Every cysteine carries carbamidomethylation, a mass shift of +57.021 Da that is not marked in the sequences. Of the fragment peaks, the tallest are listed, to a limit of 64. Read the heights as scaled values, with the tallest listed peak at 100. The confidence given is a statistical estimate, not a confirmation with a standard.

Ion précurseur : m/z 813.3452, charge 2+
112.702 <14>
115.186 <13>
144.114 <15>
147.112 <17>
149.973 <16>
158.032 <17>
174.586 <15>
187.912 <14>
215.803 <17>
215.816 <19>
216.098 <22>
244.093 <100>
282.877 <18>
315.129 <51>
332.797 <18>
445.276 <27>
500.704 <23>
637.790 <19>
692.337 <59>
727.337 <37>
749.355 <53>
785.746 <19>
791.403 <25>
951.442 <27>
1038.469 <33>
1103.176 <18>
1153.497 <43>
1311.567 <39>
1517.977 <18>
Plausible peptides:
1. NEASADSCVSCNALK, 99%
PTMs: only the fixed ones
Formula: C62H104N20O27S2
Cleavages seen: 9 of 14
Protein: E3 SUMO-protein ligase RanBP2 (RANBP2, A0A671X3V7)
Position in protein: 1500-1514
Organism: Sparus aurata
Neutral mass: 1624.676 Da
Ions assigned:
y_1 147.112
a_2 216.098
b_2 244.093
b_3 315.129
y_4 445.276
y_6 692.337
y_7 791.403
y_8 951.442
y_9 1038.469
y_10 1153.497
y_12 1311.567

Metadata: The origin of the sample is Sparus aurata. Conditions of this sample: material: skin mucus; treatment: hypoxia. Cleaved with trypsin. MS instrument: Q Exactive.